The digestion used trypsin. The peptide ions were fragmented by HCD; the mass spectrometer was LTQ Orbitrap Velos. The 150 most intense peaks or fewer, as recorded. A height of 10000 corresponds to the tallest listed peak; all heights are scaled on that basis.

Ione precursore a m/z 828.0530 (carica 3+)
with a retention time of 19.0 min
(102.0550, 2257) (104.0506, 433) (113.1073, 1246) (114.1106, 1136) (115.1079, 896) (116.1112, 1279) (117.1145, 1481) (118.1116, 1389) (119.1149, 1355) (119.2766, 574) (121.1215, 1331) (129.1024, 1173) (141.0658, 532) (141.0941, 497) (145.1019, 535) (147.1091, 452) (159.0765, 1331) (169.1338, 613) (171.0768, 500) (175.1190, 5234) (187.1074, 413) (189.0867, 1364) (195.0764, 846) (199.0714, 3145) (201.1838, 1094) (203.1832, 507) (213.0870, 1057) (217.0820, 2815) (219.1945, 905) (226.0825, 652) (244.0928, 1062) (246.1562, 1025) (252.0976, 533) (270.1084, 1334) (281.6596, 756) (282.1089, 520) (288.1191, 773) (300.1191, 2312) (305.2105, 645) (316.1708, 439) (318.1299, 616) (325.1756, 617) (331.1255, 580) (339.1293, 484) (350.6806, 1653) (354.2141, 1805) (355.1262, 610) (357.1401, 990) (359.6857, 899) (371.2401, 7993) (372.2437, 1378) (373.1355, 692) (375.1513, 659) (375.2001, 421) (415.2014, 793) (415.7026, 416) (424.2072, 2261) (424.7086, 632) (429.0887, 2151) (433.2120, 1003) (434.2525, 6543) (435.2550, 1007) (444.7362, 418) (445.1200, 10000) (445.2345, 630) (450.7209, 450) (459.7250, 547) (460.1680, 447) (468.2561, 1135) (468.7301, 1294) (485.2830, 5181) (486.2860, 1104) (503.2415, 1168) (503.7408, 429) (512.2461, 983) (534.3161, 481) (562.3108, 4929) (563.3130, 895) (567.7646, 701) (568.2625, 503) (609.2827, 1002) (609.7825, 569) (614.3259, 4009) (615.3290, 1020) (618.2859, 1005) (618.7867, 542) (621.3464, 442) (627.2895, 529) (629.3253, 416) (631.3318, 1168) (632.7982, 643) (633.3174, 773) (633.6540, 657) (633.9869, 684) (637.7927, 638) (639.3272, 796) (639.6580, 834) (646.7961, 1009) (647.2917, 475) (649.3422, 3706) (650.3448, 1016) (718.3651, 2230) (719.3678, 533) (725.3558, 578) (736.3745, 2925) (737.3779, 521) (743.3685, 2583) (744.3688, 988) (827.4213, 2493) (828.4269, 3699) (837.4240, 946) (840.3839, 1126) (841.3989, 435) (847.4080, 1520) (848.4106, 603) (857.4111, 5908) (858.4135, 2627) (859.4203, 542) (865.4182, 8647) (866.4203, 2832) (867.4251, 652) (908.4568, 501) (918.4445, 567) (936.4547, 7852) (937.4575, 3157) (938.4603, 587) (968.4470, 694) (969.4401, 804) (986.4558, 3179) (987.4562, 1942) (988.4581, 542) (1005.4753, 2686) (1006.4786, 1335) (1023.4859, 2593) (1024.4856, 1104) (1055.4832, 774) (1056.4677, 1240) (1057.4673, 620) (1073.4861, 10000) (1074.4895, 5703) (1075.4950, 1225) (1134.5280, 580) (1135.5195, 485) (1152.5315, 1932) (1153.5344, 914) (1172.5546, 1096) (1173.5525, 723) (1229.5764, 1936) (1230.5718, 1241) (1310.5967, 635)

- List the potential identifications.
  [+304.2054]-EQSSEASETGVSENEENPVR
Posterior probability: 99%

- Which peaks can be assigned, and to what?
  102.0550,imm. E
113.1073,reporter ion
114.1106,reporter ion
115.1079,reporter ion
116.1112,reporter ion
117.1145,reporter ion
118.1116,reporter ion
119.1149,reporter ion
121.1215,reporter ion
141.0658,int AS-18
159.0765,int AS
175.1190,y1
187.1074,int VS
189.0867,int SE-28
199.0714,int SE-18
217.0820,int SE
226.0825,int EN-18
244.0928,int EN
270.1084,int SEA-18
288.1191,int SEA
300.1191,int SET-18
305.2105,whole tag
318.1299,int SET
331.1255,int SEN
354.2141,y3-17
355.1262,int ENE-18
371.2401,y3
372.2437,y3+i
373.1355,int ENE
375.1513,int SSEA
434.2525,b1
435.2550,b1+i
460.1680,int SENE
468.2561,y4-17
485.2830,y4
486.2860,y4+i
534.3161,a2
562.3108,b2
563.3130,b2+i
614.3259,y5
615.3290,y5+i
621.3464,a3
631.3318,b3-18
649.3422,b3
650.3448,b3+i
718.3651,b4-18
719.3678,b4-18+i
725.3558,y6-18
736.3745,b4
737.3779,b4+i
743.3685,y6
744.3688,y6+i
837.4240,a5
840.3839,y7-17
841.3989,y7-17+i
847.4080,b5-18
848.4106,b5-18+i
857.4111,y7
858.4135,y7+i
859.4203,y7+2i
865.4182,b5
866.4203,b5+i
867.4251,b5+2i
908.4568,a6
918.4445,b6-18
936.4547,b6
937.4575,b6+i
938.4603,b6+2i
968.4470,y8-18
969.4401,y8-18+i
986.4558,y8
987.4562,y8+i
988.4581,y8+2i
1005.4753,b7-18
1006.4786,b7-18+i
1023.4859,b7
1024.4856,b7+i
1055.4832,y9-18
1056.4677,y9-17
1057.4673,y9-17+i
1073.4861,y9
1074.4895,y9+i
1075.4950,y9+2i
1134.5280,b8-18
1135.5195,b8-18+i
1152.5315,b8
1153.5344,b8+i
1172.5546,y10
1173.5525,y10+i
1229.5764,y11
1230.5718,y11+i
1310.5967,b10

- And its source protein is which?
  Sister chromatid cohesion protein PDS5 homolog A (Pds5a, A4L9P7, Rattus norvegicus), residues 1183 to 1202.

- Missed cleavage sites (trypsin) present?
  Missed sites: 0.

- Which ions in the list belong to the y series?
  y1, y3, y4, y5, y6, y7, y8, y9, y10 and y11.

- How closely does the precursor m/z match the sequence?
  Against the calculated m/z of 828.0543, the error is -1.5 ppm.